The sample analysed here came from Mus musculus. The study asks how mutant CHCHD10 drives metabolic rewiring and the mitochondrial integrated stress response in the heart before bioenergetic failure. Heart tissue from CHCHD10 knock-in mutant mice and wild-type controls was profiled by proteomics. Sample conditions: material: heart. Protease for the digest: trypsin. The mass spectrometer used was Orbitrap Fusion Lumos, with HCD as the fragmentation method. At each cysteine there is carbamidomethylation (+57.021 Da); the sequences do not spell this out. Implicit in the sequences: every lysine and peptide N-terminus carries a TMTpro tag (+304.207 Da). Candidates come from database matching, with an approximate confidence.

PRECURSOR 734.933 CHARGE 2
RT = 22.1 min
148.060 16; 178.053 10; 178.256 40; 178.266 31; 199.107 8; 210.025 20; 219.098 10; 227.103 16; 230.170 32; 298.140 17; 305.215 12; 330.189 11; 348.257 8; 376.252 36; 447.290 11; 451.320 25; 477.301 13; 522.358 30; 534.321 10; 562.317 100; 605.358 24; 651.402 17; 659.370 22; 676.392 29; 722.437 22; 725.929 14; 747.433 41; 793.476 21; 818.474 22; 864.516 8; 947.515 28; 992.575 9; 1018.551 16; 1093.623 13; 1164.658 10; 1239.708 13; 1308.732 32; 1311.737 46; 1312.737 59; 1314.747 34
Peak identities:
305.215,whole tag
348.257,a1
376.252,b1
451.320,y1
477.301,b2
522.358,y2
534.321,b3
605.358,b4
651.402,y3
676.392,b5
722.437,y4
725.929,p-H2O++
747.433,b6
793.476,y5
818.474,b7
864.516,y6
947.515,b8
992.575,y8
1018.551,b9
1093.623,y9
First choice: ATGAAAAEAK (almost certain)
PTMs: only the fixed ones
Formula: C51[13C]14H111N13[15N]4O20
Calculated monoisotopic mass: 1467.8542 Da
Share of listed intensity explained: 43%
Backbone bonds with an ion: 9 of 9
Protein match: ATP-binding cassette sub-family F member 1 (Abcf1, Q6P542)
Precursor neutral mass: 1467.851 Da